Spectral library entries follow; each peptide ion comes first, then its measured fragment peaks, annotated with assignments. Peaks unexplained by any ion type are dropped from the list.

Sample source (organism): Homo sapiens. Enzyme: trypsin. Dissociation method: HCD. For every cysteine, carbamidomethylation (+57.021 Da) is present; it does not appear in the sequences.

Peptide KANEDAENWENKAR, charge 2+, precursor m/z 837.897
<mz>175.119</mz><i>0.542</i>(y1) <mz>244.094</mz><i>0.089</i>(int. NE) <mz>246.155</mz><i>0.087</i>(y2) <mz>314.181</mz><i>0.100</i>(b3) <mz>488.296</mz><i>0.164</i>(y4)
<mz>558.254</mz><i>0.331</i>(b5) <mz>616.784</mz><i>0.101</i>(y10++) <mz>617.329</mz><i>0.129</i>(y5) <mz>738.333</mz><i>0.365</i>(y12++) <mz>773.848</mz><i>0.584</i>(y13++)
<mz>803.414</mz><i>0.134</i>(y6) <mz>828.889</mz><i>0.316</i>(precursor-H2O++) <mz>829.381</mz><i>1.000</i>(precursor-NH3++) <mz>917.454</mz><i>0.380</i>(y7) <mz>1046.492</mz><i>0.133</i>(y8)
<mz>1117.538</mz><i>0.646</i>(y9) <mz>1232.556</mz><i>0.403</i>(y10) <mz>1361.602</mz><i>0.143</i>(y11) <mz>1546.683</mz><i>0.132</i>(y13)
Estimated confidence: very strong, 99%

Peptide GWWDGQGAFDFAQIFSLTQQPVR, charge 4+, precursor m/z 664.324
<mz>120.082</mz><i>1.000</i>(imm. F) <mz>159.092</mz><i>0.430</i>(imm. W) <mz>175.120</mz><i>0.246</i>(y1) <mz>186.088</mz><i>0.058</i>(int. GQ) <mz>191.120</mz><i>0.059</i>(int. AF-CO)
<mz>197.129</mz><i>0.093</i>(int. PV) <mz>200.103</mz><i>0.104</i>(int. AQ) <mz>207.113</mz><i>0.049</i>(int. FS-CO) <mz>216.114</mz><i>0.360</i>(a2) <mz>219.113</mz><i>0.059</i>(int. AF)
<mz>235.109</mz><i>0.095</i>(int. FS) <mz>244.108</mz><i>0.560</i>(b2) <mz>261.161</mz><i>0.085</i>(int. IF) <mz>263.102</mz><i>0.267</i>(int. FD) <mz>302.116</mz><i>0.061</i>(int. WD)
<mz>347.170</mz><i>0.129</i>(int. FAQ) <mz>371.242</mz><i>0.915</i>(y3) <mz>391.162</mz><i>0.098</i>(int. GAFD) <mz>460.257</mz><i>0.064</i>(int. FAQI) <mz>462.200</mz><i>0.065</i>(int. DFAQ)
<mz>482.274</mz><i>0.057</i>(y4-NH3) <mz>499.302</mz><i>0.485</i>(y4) <mz>610.334</mz><i>0.080</i>(y5-NH3) <mz>627.359</mz><i>0.652</i>(y5) <mz>728.406</mz><i>0.938</i>(y6)
<mz>840.346</mz><i>0.074</i>(b8-H2O) <mz>841.338</mz><i>0.072</i>(b8-NH3) <mz>841.492</mz><i>0.323</i>(y7) <mz>858.354</mz><i>0.090</i>(b8) <mz>928.526</mz><i>0.787</i>(y8)
<mz>1075.594</mz><i>0.823</i>(y9) <mz>1188.684</mz><i>0.119</i>(y10)
Estimated confidence: very strong, 99%